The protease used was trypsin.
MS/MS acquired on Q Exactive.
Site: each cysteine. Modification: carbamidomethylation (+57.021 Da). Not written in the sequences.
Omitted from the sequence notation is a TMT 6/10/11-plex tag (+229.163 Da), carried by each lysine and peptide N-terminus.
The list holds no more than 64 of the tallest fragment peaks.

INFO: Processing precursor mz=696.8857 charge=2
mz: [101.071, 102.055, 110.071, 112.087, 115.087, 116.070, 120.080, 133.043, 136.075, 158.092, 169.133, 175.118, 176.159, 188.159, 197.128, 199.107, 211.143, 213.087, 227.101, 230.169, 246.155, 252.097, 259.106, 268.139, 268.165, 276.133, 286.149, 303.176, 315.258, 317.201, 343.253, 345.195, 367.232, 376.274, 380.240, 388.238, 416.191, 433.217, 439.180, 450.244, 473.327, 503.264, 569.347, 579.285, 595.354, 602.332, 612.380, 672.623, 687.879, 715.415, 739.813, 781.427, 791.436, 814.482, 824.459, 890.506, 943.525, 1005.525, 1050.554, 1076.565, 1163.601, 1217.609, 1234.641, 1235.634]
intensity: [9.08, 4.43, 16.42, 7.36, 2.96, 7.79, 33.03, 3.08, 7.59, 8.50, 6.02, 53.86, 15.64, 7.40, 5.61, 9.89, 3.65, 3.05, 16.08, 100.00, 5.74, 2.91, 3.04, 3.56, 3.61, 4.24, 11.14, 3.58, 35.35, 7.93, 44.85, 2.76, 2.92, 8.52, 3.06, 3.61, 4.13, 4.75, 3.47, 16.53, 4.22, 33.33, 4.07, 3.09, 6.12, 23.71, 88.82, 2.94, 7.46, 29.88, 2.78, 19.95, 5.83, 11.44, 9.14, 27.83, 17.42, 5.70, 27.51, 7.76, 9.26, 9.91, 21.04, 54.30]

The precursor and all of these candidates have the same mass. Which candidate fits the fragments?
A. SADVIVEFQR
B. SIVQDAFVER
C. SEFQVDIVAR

Result: A, SADVIVEFQR. Matched fragment ions of the b and y series: 15 for A, 3 for B and 4 for C.

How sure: 0.99
Peak assignments: tag ion at 230.169, y1 at 175.118, b3 at 503.264, imm. F at 120.080, b5 at 715.415, y7 at 890.506, b4 at 602.332, b7 at 943.525, y3 at 450.244, b6 at 814.482, y2-NH3 at 286.149, imm. Q at 101.071, y1-NH3 at 158.092, b1 at 317.201, y9 at 1076.565, precursor-H2O 2+ at 687.879, imm. R-NH3 at 112.087, y6 at 791.436, y8 at 1005.525, y3-NH3 at 433.217, imm. E at 102.055, b2 at 388.238, y2 at 303.176, y4 at 579.285